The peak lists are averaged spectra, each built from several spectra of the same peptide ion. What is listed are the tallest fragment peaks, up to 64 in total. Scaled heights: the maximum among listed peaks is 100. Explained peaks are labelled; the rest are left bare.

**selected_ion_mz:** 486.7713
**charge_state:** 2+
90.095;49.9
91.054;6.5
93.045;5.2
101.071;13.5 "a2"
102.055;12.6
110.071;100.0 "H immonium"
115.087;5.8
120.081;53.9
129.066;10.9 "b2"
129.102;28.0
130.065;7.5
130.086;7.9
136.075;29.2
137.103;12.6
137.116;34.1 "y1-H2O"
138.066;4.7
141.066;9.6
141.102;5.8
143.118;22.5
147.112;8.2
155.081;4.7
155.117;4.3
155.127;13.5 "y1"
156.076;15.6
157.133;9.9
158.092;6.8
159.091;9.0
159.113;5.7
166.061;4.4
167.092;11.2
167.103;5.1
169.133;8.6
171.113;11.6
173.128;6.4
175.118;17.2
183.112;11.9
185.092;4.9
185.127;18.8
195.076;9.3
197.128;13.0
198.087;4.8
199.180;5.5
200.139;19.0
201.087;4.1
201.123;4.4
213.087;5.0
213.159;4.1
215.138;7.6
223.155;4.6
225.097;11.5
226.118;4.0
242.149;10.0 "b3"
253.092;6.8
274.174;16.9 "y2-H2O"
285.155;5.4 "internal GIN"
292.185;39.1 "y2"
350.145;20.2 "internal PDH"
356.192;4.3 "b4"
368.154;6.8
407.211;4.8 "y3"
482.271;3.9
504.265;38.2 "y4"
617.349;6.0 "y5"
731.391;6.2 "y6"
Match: AGINIPDHK[+8.0142] [99%]
Monoisotopic mass: 971.5280 Da
Matched intensity: 37%
Backbone bonds with an ion: 7 of 8
Protein match: Small ribosomal subunit protein uS13 (rpsM, P0A7S9)
Protein positions: 5-13
Stretches of unproven order: A1-G2

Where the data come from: Sample source (organism): Escherichia coli. The technique used to fragment the peptides was HCD.